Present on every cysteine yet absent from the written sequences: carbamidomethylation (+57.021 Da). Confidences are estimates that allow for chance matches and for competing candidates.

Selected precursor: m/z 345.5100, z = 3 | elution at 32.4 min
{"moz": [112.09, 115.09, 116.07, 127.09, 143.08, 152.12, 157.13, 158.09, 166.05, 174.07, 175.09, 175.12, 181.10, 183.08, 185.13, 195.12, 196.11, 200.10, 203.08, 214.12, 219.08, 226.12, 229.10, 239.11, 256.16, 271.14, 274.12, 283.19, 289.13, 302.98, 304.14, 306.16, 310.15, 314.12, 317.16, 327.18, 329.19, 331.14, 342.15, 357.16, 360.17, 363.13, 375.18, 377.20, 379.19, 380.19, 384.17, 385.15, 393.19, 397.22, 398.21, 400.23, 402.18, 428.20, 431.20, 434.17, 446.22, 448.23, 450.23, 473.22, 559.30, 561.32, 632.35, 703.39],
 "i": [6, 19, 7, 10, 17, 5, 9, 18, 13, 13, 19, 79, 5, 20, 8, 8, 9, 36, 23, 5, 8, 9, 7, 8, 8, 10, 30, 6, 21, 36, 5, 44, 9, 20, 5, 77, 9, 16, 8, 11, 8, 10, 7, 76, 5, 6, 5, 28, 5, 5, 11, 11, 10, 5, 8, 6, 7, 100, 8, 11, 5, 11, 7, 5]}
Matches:
1) AQMAALAAMR with an M+1 precursor, strong
Modified residues: none; Molecular formula: C42H76N14O12S2; Theoretical neutral mass: 1032.5209 Da; Protein match: AT-rich interactive domain-containing protein 3A (ARID3A, Q99856); Protein positions: 57-66; Taxon: Homo sapiens; Measured neutral mass: 1033.508 Da (M+1 peak); Residues whose order the peaks leave open: A1-Q2
Matched peaks:
imm R-NH3 112.09
int AA-CO 115.09
int AA 143.08
int AL-CO 157.13
y1-NH3 158.09
int MA-CO 175.09
y1 175.12
b2-NH3 183.08
int AL 185.13
b2 200.10
int MA 203.08
int AAL 256.16
int MAA 274.12
y2-NH3 289.13
y2 306.16
b3-NH3 314.12
b3 331.14
y3-NH3 360.17
y3 377.20
b4-H2O 384.17
b4-NH3 385.15
b4 402.18
y4-NH3 431.20
y4 448.23
b5 473.22
y5 561.32
y6 632.35
y7 703.39

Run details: Sample organism: Homo sapiens. For digestion, trypsin was used. Fragmentation type: HCD.